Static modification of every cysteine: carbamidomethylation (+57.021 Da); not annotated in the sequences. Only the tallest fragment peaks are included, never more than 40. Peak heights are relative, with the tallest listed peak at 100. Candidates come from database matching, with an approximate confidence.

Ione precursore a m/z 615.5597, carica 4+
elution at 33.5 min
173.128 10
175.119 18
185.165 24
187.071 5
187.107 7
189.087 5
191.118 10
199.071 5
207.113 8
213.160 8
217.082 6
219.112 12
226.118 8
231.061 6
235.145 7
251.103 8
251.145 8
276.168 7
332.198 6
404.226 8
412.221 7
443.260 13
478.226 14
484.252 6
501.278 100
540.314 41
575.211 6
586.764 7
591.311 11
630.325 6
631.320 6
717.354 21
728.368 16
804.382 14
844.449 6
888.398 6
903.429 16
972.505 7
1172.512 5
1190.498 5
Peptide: VISAHGFKVDNSSLTGESEPQTR, 0.90
Molecular formula: C104H167N31O38
Precursor error: +0.4 ppm
Bonds covered: 8 of 22
Protein's organism: Elysia crispata
Measured neutral mass: 2458.210 Da
Order not shown by the fragments: V1-I2, S3-T15, G16-E17
Peak labels: 501.28: y4 | 185.17: a2 | 717.35: y6 | 175.12: y1 | 903.43: y8 | 213.16: b2 | 404.23: y3 | 226.12: internal PQ | 251.15: y4++ | 412.22: b8-NH3++ | 276.17: y2 | 484.25: y4-NH3 | 217.08: internal ES | 630.33: y5 | 187.07: internal GE | 199.07: internal ES-H2O | 189.09: internal ES-CO

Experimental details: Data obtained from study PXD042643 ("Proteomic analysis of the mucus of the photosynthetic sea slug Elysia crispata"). Taxon: Elysia crispata. The enzyme used for digestion was trypsin. The measurements used Q Exactive as the mass spectrometer and HCD for fragmentation.